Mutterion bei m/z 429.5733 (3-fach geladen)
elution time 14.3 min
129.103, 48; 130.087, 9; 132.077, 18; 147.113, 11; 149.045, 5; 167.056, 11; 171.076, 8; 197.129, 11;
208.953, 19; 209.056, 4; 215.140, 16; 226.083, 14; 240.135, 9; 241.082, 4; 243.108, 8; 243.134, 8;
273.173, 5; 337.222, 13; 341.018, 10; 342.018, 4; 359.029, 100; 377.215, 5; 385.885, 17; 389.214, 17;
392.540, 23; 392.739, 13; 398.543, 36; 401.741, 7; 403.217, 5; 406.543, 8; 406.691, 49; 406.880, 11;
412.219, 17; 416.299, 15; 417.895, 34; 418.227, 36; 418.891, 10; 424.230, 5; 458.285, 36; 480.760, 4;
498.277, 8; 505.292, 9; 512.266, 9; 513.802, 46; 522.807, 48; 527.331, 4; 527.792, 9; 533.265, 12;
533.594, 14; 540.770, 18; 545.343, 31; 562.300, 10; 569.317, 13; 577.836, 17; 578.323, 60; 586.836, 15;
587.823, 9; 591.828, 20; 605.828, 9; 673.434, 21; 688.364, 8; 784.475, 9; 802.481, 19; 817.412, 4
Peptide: NQELEKERLK
How sure: 99%
Alternative assignments: nothing close
Chemical formula: C54H95N17O19
Mass error: -0.7 ppm
Matched intensity: 41%
Bonds covered: 8 of 9
Protein match: STAM-binding protein (STAMBP, O95630)
Taxon: Homo sapiens
Measured neutral mass: 1285.698 Da
Residues whose order the peaks leave open: R8-L9
Assignments: y1 (147.113), y3 (416.299), y4 (545.343), y4 2+ (273.173), y5 (673.434), y5 2+ (337.222), y6 (802.481), y6 2+ (401.741), y7 2+ (458.285), y8 2+ (522.807), y9 2+ (586.836), b2 (243.108), y1-H2O (129.103), y1-NH3 (130.087), y4-H2O (527.331), y6-H2O (784.475), y6-H2O 2+ (392.739), y8-H2O 2+ (513.802), y9-H2O 2+ (577.836), y9-NH3 2+ (578.323), b2-NH3 (226.083)

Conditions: Sampled organism(s): Homo sapiens. Proteolysis was carried out with trypsin. Peptide fragmentation: HCD.